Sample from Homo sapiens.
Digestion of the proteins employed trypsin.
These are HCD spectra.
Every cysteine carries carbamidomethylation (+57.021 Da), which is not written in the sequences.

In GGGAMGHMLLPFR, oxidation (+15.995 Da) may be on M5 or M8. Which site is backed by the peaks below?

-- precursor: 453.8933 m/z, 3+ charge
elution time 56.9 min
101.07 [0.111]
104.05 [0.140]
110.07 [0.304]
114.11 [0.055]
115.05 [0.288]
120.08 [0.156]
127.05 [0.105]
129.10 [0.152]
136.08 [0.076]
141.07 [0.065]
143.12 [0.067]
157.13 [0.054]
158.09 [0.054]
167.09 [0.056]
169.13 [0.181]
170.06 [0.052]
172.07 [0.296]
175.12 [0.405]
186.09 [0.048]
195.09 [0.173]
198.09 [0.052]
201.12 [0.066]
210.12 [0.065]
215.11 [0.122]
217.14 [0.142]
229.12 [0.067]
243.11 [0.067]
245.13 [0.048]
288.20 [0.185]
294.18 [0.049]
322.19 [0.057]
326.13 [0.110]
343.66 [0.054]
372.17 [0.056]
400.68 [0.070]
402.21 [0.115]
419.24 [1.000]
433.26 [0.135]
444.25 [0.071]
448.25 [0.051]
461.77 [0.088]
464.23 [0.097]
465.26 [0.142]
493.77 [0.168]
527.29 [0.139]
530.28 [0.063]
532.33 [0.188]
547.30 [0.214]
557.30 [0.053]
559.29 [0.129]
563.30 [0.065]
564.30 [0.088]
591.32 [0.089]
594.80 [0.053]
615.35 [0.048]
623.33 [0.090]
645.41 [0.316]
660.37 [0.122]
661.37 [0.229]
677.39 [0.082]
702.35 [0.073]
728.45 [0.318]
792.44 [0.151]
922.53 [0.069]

The position is M8, as in GGGAMGHM(+15.99)LLPFR. Placement on M8 fits y7++ at 465.26, y8++ at 493.77 and y6 at 792.44; placement on M5 does not.

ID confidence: 0.99
Explained peaks: 175.12 [y1] | 322.19 [y2] | 419.24 [y3] | 210.12 [y3++] | 532.33 [y4] | 645.41 [y5] | 792.44 [y6] | 465.26 [y7++] | 493.77 [y8++] | 559.29 [y9++] | 594.80 [y10++] | 115.05 [b2] | 172.07 [b3] | 243.11 [b4] | 158.09 [y1-NH3] | 402.21 [y3-NH3] | 728.45 [y6-CH4SO] | 433.26 [y7-CH4SO++] | 922.53 [y8-CH4SO] | 461.77 [y8-CH4SO++] | 527.29 [y9-CH4SO++] | 215.11 [a4] | 167.09 [internal GH-CO] | 186.09 [internal GGA] | 195.09 [internal GH] | 245.13 [internal PF] | 326.13 [internal MGH] | 104.05 [immonium M] | 110.07 [immonium H] | 120.08 [immonium F]